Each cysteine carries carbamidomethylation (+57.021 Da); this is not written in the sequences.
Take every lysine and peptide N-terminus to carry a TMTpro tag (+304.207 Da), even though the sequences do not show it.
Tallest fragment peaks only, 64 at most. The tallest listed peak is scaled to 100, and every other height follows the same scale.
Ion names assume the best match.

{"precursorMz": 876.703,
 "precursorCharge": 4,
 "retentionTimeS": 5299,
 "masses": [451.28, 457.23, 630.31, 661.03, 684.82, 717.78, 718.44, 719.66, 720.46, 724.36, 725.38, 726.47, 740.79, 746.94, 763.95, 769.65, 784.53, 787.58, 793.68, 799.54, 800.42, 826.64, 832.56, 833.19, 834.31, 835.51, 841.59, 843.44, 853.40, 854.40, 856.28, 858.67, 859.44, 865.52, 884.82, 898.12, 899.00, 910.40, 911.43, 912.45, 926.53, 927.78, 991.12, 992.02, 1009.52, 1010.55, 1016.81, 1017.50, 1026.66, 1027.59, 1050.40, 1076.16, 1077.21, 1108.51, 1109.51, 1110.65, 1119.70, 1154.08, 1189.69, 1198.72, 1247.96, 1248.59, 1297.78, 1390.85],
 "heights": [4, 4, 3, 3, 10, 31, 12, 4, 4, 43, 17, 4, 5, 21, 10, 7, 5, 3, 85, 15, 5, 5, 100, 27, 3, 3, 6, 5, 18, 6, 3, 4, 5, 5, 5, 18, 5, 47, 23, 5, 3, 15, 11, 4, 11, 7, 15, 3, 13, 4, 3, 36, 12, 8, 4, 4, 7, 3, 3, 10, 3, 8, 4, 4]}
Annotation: {"457.23": "y4", "724.36": "y7", "853.40": "y8", "910.40": "y9", "1009.52": "y10", "1108.51": "y11", "898.12": "b13++", "926.53": "b14++", "991.12": "b15++", "1026.66": "b16++", "1076.16": "b17++", "1119.70": "b18++", "1198.72": "b20++", "1297.78": "b22++", "1390.85": "b24++", "1017.50": "b16-H2O++", "1154.08": "b19-H2O++", "832.56": "a5 or b12-H2O++", "1248.59": "y13-H2O or b21++", "725.38": "y7 13C", "854.40": "y8 13C", "911.43": "y9 13C", "1010.55": "y10 13C", "1109.51": "y11 13C"}
Possible identities: {"ILTVEDHYYEGGIGEAVSSAVVGEPGITVTH": 0.99}
Modifications: only the fixed ones
Elemental formula: C150[13C]7H244N36[15N]2O52
Explained intensity: 52%
Specificity: one end was not made by the enzyme

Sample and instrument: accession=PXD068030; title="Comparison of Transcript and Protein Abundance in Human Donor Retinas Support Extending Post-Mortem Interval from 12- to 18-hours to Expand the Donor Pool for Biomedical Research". This sample is of Homo sapiens origin. Experimental condition: material: retina (macular punch inferior to fovea); mixed in multiplex: post-mortem interval 12 h and 18 h, 7 donors; fraction: high pH fraction 25% acetonitrile. Digestion was done with trypsin. The mass spectrometer used was Orbitrap Eclipse, with CID as the fragmentation method. The fragment scans are low resolution (about ±0.5 m/z).